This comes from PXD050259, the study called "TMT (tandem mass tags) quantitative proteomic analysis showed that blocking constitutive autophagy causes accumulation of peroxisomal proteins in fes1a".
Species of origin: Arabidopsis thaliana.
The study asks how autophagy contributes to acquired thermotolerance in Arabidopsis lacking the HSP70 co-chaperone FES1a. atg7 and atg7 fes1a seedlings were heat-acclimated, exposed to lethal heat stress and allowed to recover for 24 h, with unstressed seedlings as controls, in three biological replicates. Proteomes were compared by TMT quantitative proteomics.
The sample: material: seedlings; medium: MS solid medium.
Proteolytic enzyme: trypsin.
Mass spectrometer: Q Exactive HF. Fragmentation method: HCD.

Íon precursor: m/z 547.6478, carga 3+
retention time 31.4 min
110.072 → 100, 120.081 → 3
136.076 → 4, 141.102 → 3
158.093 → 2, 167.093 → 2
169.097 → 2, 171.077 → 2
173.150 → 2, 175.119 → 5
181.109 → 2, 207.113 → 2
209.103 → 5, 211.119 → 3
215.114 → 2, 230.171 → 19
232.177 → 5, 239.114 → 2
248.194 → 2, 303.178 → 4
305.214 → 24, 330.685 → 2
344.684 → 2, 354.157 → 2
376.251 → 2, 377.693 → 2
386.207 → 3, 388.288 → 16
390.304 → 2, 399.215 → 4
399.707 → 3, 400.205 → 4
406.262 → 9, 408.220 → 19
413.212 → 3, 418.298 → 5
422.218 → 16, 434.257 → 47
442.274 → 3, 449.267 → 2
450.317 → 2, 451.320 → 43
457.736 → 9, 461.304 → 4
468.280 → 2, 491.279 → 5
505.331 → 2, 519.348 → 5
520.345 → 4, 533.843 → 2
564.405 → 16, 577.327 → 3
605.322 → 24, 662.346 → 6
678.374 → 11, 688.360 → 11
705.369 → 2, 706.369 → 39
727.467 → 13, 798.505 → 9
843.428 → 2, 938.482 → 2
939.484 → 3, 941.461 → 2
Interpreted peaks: 451.32 y1+ +K[+304.2071], 564.41 y2+ +L, 727.47 y3+ +Y, 798.51 y4+ +A, 434.26 b1+ +[+304.2071]-E, 491.28 b2+ +G, 605.32 b3+ +N, 706.37 b4+ +T, 843.43 b5+ +H, 422.22 b5++, 457.74 b6++ +A, 688.36 b4-H2O+, 413.21 b5-H2O++, 406.26 a1+, 577.33 a3+, 678.37 a4+, 181.11 internal HA-CO, 209.10 internal HA, 211.12 internal TH-CO, 239.11 internal TH, 110.07 Imm-H, 136.08 Imm-Y, 305.21 tag ion
Putative IDs:
  [+304.2071]-EGNTHAYLK[+304.2071] | 0.99
Mods: a TMTpro tag on the N-terminus and a TMTpro tag on K9
Molecular formula: C61[13C]14H119N15[15N]4O21
Precursor mass error: +2.2 ppm
Bonds covered: 8 of 8
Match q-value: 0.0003
Observed mass: 1639.922 Da
Stretches of unproven order: none